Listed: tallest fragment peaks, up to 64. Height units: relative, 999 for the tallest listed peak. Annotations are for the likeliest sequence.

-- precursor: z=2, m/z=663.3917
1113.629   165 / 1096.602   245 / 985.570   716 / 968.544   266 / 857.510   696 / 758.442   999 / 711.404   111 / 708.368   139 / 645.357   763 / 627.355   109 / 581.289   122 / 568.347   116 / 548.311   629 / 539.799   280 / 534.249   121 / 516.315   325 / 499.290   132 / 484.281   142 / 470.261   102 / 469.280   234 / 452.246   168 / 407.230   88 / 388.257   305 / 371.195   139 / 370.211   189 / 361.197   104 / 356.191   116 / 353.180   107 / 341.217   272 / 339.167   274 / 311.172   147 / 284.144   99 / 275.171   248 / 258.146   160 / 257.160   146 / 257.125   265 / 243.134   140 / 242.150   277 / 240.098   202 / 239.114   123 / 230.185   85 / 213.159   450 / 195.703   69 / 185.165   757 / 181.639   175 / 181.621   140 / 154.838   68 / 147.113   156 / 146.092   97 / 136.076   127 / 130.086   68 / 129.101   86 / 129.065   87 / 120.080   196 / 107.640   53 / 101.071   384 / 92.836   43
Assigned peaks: 147.113: y1, 275.171: y2, 388.257: y3, 516.315: y4, 645.357: y5, 758.442: y6, 857.510: y7, 985.570: y8, 1113.629: y9, 213.159: b2, 341.217: b3, 469.280: b4, 568.347: b5, 129.101: y1-H2O, 130.086: y1-NH3, 257.160: y2-H2O, 258.146: y2-NH3, 499.290: y4-NH3, 968.544: y8-NH3, 484.281: y8-H2O++, 1096.602: y9-NH3, 548.311: y9-H2O++, 452.246: b4-NH3, 185.165: a2, 242.150: internal-LQ, 243.134: internal-IE, 257.125: internal-QQ, 353.180: internal-IEQ-H2O, 356.191: internal-QQV, 370.211: internal-LQQ, 371.195: internal-IEQ, 470.261: internal-QVIE, 101.071: immonium Q
Rank 1: VLQQVIEQLQK, secure
Modifications: none; Calculated monoisotopic mass: 1324.7715 Da; Mass error: -2.0 ppm; Intensity explained: 77%; Cleavages seen: 9 of 10

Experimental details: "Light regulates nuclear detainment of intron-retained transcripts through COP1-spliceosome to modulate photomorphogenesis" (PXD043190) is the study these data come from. Taxonomy: Arabidopsis thaliana. Sample conditions: genotype: DCS2 overexpression (YFP tag); treatment: immunoprecipitation bait DCS2 (YFP tag). The peptides result from digestion with trypsin. How were the spectra acquired? On Orbitrap Fusion, using HCD.